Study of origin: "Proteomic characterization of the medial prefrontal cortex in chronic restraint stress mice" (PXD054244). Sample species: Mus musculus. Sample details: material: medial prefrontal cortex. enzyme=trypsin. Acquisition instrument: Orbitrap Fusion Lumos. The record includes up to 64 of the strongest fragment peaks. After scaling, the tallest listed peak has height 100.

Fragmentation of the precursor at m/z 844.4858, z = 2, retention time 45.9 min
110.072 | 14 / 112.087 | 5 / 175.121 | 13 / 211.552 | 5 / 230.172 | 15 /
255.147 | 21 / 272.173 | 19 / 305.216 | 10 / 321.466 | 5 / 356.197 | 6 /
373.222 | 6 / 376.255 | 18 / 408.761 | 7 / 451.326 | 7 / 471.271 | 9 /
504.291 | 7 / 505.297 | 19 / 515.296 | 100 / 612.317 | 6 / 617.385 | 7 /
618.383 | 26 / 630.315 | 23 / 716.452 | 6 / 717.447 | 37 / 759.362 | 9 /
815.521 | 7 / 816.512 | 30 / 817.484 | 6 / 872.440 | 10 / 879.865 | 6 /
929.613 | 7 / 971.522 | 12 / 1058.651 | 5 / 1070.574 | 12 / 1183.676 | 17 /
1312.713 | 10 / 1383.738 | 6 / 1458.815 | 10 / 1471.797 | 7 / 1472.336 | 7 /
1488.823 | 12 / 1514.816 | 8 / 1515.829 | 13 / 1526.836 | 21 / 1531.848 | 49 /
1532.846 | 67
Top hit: (tmtpro)-AELVVIEDAATPR - confident
Elemental formula: C68[13C]7H127N17[15N]2O24
Calculated mass: 1686.9477 Da
Matched intensity: 59%
Bonds covered: 11 of 12
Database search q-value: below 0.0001
Source protein: Paralemmin-1 (Palm, Q9Z0P4)
Measured neutral mass: 1686.957 Da
Order taken from the database: none
Ions assigned: 175.12 y1; 272.17 y2; 373.22 y3; 515.30 y5; 630.32 y6; 759.36 y7; 872.44 y8; 971.52 y9; 1070.57 y10; 1183.68 y11; 1312.71 y12; 376.26 b1; 505.30 b2; 618.38 b3; 717.45 b4; 816.51 b5; 929.61 b6; 1058.65 b7; 255.15 y2-NH3; 356.20 y3-NH3; 612.32 y6-H2O; 112.09 Imm-R-NH3; 305.22 cleaved tag